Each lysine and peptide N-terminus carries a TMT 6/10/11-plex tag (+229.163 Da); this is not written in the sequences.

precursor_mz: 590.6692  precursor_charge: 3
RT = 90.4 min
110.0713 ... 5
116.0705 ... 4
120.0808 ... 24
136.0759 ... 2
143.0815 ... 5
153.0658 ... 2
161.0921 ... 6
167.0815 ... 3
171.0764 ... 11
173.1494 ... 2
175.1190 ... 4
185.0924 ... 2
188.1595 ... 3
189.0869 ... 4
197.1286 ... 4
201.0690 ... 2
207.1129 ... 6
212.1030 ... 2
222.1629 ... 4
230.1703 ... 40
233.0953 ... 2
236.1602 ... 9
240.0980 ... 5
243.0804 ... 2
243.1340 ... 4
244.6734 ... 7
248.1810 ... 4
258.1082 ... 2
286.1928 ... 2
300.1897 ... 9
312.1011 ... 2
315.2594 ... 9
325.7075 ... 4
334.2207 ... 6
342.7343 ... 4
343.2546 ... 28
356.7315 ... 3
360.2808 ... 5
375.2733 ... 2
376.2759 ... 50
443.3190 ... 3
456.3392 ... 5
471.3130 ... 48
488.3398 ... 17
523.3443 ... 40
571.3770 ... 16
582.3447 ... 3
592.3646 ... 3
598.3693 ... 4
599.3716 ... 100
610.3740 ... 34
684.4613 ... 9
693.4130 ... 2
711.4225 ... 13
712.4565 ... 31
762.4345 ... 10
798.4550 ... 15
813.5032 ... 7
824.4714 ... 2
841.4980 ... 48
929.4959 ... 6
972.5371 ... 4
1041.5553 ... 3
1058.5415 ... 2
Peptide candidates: {"IQQIEMSTSFK": "99%"}
Modified residues: only the fixed ones
Chemical formula: C73[13C]8H134N16[15N]2O23S
Calculated monoisotopic mass: 1768.9799 Da
Mass error: +3.3 ppm
Share of listed intensity explained: 79%
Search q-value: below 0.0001
From protein: Membrane-bound glycerophospholipid O-acyltransferase 2 (MBOAT2, Q6ZWT7)
Observed mass: 1768.986 Da
Order not fixed by the main ion series: none
Annotation: 120.0808 = imm. F, 161.0921 = internal ST-CO, 171.0764 = internal ST-H2O, 189.0869 = internal ST, 230.1703 = tag ion, 243.1340 = internal IE, 315.2594 = a1, 343.2546 = b1, 376.2759 = y1, 443.3190 = a2, 471.3130 = b2, 523.3443 = y2, 571.3770 = a3, 582.3447 = b3-NH3, 592.3646 = y3-H2O, 599.3716 = b3, 610.3740 = y3, 684.4613 = a4, 693.4130 = y4-H2O, 711.4225 = y4, 712.4565 = b4, 798.4550 = y5, 813.5032 = a5, 824.4714 = b5-NH3, 841.4980 = b5, 929.4959 = y6, 972.5371 = b6, 1041.5553 = b7-H2O, 1058.5415 = y7

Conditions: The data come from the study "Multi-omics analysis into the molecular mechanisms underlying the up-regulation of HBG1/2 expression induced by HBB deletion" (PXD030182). The sample is from Homo sapiens. Experimental condition: strain: HUDEP2; material: cells; mixed conditions: wild type and HBB knockout. The protease used was trypsin. The fragmentation method was HCD, and the measurements were made on LTQ Orbitrap.